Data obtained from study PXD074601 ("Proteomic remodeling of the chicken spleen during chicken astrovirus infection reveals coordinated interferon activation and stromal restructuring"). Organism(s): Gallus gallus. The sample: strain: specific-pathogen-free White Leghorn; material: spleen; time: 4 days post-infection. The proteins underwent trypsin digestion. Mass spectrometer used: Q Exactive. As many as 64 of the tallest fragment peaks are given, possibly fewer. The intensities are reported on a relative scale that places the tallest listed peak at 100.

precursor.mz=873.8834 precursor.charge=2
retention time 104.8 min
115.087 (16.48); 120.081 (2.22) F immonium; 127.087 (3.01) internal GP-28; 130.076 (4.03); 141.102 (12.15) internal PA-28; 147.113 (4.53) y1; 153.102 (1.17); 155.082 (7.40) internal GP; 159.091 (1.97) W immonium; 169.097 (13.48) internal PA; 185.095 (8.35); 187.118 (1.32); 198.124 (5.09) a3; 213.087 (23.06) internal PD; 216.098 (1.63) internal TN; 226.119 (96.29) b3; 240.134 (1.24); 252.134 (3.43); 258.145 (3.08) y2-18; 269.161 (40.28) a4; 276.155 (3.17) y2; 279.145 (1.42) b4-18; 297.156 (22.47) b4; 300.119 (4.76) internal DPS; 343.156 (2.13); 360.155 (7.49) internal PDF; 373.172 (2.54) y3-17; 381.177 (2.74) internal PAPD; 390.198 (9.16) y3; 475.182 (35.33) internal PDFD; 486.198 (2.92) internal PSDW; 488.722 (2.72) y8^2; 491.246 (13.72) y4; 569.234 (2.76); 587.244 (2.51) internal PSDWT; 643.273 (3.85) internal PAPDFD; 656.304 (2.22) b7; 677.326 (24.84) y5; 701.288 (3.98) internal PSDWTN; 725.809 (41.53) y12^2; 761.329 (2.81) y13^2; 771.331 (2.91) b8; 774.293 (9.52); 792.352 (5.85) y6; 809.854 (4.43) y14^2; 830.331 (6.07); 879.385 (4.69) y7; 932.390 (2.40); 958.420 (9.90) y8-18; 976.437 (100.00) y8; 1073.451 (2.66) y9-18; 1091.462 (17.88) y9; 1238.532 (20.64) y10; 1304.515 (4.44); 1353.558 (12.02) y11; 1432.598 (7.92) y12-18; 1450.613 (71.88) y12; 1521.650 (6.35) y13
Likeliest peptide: AGPAPDFDPSDWTNEK
Confidence: almost certain
PTMs: none; Formula: C77H107N19O28; Theoretical neutral mass: 1745.7533 Da; Precursor mass error: -0.6 ppm; Share of listed intensity explained: 91%; Bonds covered: 14 of 15; Protein: Glutathione S-transferase 2 (GSTM2, P20136); Location: 35-50; Order taken from the database: A1-G2